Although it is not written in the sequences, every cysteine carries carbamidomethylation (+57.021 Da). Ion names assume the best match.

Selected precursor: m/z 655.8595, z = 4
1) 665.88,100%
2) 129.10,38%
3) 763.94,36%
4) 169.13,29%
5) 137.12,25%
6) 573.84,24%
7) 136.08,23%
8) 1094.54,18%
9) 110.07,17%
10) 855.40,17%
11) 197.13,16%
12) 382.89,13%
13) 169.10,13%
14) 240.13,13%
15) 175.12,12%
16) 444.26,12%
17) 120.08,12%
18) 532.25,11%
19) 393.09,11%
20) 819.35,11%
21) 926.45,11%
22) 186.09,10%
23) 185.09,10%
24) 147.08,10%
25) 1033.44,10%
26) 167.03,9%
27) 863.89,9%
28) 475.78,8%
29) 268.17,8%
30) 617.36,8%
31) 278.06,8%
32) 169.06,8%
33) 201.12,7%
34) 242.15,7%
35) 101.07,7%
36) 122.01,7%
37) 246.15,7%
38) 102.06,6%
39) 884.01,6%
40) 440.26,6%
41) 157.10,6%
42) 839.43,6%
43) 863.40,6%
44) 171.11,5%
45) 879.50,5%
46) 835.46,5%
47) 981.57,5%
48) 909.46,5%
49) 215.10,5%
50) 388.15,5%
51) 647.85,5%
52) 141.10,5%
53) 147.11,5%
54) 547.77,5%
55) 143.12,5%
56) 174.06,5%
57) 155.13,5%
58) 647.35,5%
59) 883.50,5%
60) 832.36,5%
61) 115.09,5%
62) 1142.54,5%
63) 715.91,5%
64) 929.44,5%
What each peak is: 665.88 y13^2, 763.94 y15^2, 573.84 y11^2, 1094.54 b11, 382.89 y11^3, 240.13 internal PAA, 175.12 y1, 444.26 y13^3, 186.09 b2, 475.78 y9^2, 268.17 internal VPA, 617.36 y12^2, 169.06 b2-17, 101.07 immonium Q, 102.06 immonium E, 884.01 y18^2 iso1, 440.26 y8^2, 879.50 y8, 981.57 y20^2, 547.77 b11^2, 883.50 y18^2
Likeliest peptide: GQSEEKPVPAAPVPSPVAPAPVPSRR
ID confidence: probable
PTMs: none; Matched intensity: 43%; Cleavages seen: 10 of 25; Protein: Jupiter microtubule associated homolog 1 (JPT1, Q9UK76); Observed mass: 2619.409 Da

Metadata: Biological source: Homo sapiens. The sample: material: cell lysate; method: SILAC, Q Exactive; silac pair: MCF-10A vs MCF-7. The experiment used HCD for fragmentation.